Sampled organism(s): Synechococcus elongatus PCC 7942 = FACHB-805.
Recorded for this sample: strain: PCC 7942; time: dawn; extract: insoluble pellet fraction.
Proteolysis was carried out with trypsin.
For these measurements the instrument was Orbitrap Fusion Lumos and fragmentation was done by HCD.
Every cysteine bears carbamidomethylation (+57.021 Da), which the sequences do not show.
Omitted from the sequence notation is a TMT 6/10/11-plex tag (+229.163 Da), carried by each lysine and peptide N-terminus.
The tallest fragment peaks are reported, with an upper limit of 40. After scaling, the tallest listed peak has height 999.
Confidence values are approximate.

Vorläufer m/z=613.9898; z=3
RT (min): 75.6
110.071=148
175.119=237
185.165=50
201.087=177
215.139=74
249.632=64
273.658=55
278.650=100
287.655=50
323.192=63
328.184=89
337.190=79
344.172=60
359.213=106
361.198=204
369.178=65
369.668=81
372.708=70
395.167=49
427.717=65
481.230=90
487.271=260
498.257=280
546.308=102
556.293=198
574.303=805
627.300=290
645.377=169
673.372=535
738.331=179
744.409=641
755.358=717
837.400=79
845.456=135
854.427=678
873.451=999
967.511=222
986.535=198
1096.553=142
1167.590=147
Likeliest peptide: EQSVAEIVQEHWR [high, 99%]
PTMs: only the fixed ones; Elemental formula: C78[13C]4H127N22[15N]O25; Share of listed intensity explained: 93%; Cleavages seen: 12 of 12; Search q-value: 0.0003; Species: Synechococcus elongatus; Neutral mass: 1838.948 Da
Explained peaks:
175.12	y1
361.20	y2
498.26	y3
249.63	y3++
627.30	y4
755.36	y5
854.43	y6
427.72	y6++
967.51	y7
1096.55	y8
1167.59	y9
359.21	b1
487.27	b2
574.30	b3
673.37	b4
744.41	b5
873.45	b6
986.54	b7
344.17	y2-NH3
481.23	y3-NH3
738.33	y5-NH3
369.18	y5-H2O++
369.67	y5-NH3++
837.40	y6-NH3
556.29	b3-H2O
546.31	a3
645.38	a4
845.46	a6
201.09	internal AE
395.17	internal QEH
110.07	imm(H)